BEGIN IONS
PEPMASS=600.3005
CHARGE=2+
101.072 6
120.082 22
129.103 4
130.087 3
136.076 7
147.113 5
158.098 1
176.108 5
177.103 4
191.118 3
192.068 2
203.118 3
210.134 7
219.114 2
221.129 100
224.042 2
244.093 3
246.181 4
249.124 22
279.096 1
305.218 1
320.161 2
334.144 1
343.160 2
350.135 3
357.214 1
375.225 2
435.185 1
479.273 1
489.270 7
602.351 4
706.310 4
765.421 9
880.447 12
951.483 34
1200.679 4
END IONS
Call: TFADYLNEVK (0.99)
Molecular formula: C55H82N12O18; Monoisotopic mass: 1198.5870 Da; Explained intensity: 86%; Bonds covered: 8 of 9; Protein's organism: Bacillus subtilis; Residues the ladder does not order: T1-F2
Peaks accounted for: 120.082 is immonium F, 129.103 is y1-H2O, 130.087 is y1-NH3, 136.076 is immonium Y, 147.113 is y1, 191.118 is int. FA-CO, 219.114 is int. FA, 221.129 is a2, 244.093 is int. NE, 246.181 is y2, 249.124 is b2, 279.096 is int. DY, 320.161 is b3, 343.160 is int. NEV, 350.135 is int. ADY, 357.214 is y3-H2O, 375.225 is y3, 435.185 is b4, 489.270 is y4, 602.351 is y5, 765.421 is y6, 880.447 is y7, 951.483 is y8

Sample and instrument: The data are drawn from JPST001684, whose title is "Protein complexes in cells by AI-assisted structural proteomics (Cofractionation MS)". Species sampled: Bacillus subtilis subsp. subtilis str. 168. Sample conditions: strain: 168. The protein sample was treated with trypsin for digestion. Instrument for these spectra: Q Exactive.